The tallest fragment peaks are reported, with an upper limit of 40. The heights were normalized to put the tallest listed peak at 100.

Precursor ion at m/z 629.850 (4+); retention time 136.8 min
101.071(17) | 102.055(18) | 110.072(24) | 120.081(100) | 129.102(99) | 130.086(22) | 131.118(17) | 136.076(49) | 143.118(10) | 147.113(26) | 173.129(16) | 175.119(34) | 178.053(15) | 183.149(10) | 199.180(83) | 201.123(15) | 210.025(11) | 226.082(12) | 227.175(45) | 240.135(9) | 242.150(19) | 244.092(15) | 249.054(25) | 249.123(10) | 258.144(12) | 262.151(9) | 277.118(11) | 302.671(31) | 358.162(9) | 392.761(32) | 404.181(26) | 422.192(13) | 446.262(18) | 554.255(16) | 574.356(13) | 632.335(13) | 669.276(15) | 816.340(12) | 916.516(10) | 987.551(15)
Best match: LLLQNELKTQAFEADNLKGLEK as its M+1 isotope
Match confidence: 0.90
Alternatives: none found
Modifications: none | Calculated mass: 2514.3694 Da | From protein: Rho-associated protein kinase 1 (ROCK1, Q13464) | Protein positions: 784-805 | Stretches of unproven order: L3-A11, F12-E13, D15-L17, G19-E21
Explained peaks: 101.071 (imm(Q)) | 102.055 (imm(E)) | 120.081 (imm(F)) | 129.102 (y1-H2O) | 130.086 (y1-NH3) | 147.113 (y1) | 199.180 (a2) | 227.175 (b2) | 258.144 (y2-H2O) | 446.262 (y4) | 574.356 (y5) | 632.335 (y11(2+)) | 916.516 (y8) | 987.551 (y9)

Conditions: The sample was prepared from Homo sapiens. Sample conditions: material: peripheral blood mononuclear cells; treatment: inflammatory stimulation; extract: cytoplasmic protein fraction; method: Q Exactive, shotgun LC-MS/MS. The protein sample was treated with trypsin for digestion. Dissociation method: HCD.